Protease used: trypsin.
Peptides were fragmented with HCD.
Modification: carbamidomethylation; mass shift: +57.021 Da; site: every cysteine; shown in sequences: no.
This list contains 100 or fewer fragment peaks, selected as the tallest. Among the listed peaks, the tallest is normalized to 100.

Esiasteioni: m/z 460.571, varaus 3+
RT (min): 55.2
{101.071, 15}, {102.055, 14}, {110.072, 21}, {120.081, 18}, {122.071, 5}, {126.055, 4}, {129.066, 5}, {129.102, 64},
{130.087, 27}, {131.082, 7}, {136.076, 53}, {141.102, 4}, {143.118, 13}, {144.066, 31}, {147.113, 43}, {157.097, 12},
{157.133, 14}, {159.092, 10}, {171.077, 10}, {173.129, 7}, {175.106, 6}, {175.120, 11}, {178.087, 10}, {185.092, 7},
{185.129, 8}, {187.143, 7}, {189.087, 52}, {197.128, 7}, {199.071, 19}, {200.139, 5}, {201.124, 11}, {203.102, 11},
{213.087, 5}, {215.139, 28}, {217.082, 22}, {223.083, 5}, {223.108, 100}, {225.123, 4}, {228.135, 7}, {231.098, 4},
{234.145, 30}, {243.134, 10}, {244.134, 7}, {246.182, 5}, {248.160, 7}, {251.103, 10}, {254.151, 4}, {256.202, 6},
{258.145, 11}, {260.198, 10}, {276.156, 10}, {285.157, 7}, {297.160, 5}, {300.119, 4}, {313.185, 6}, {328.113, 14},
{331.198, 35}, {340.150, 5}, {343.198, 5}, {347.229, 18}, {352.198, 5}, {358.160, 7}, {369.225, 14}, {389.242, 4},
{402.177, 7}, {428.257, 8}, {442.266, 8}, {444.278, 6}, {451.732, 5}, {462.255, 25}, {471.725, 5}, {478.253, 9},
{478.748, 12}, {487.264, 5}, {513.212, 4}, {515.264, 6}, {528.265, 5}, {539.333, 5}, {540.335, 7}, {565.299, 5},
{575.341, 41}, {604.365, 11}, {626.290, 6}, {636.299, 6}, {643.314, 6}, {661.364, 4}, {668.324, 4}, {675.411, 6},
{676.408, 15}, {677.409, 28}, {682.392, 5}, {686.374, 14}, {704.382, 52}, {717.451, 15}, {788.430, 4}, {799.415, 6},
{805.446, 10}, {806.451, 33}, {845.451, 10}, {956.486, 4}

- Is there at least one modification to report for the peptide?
  None.

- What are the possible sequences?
  SYGVQYTHIPSK (high)

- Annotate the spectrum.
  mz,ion
147.113,y(1) +K
234.145,y(2) +S
331.198,y(3) +P
444.278,y(4) +I
682.392,y(6) +TH
845.451,y(7) +Y
487.264,y(8)++ +Q
565.299,y(10)++ +GV
251.103,b(2) +SY
129.102,y(1)-H2O
130.087,y(1)-NH3
313.185,y(3)-H2O
157.097,y(3)-H2O++
956.486,y(8)-NH3
478.253,y(8)-H2O++
478.748,y(8)-NH3++
223.108,a(2)
285.157,int GVQ
352.198,int THI
402.177,int YTH
515.264,int YTHI
101.071,immonium Q
110.072,immonium H
136.076,immonium Y

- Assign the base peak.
  Peak m/z 223.108 -> a(2): the first 2 residues (SY), charge 1+, minus CO.